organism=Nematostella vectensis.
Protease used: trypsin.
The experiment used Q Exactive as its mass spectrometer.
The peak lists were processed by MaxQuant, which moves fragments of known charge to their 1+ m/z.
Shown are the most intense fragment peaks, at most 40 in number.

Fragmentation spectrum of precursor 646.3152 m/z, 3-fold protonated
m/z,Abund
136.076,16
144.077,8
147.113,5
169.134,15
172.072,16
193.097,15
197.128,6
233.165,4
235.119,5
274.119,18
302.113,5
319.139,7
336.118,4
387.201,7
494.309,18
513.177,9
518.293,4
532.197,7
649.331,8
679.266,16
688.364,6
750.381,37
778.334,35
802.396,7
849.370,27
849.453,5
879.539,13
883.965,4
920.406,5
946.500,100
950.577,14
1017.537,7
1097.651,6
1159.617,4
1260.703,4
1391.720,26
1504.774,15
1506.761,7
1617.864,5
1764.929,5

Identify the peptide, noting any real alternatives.
C(+57.02)WGQFVAAAPVTMETLR
Posterior probability: 0.90

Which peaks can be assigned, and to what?
946.500 y8
750.381 y6
778.334 b6
849.370 b7
679.266 b5
169.134 int. PV-CO
649.331 y5
532.197 b4
1017.537 y9
197.128 int. PV
920.406 b8
849.453 y7
518.293 y4
1159.617 y11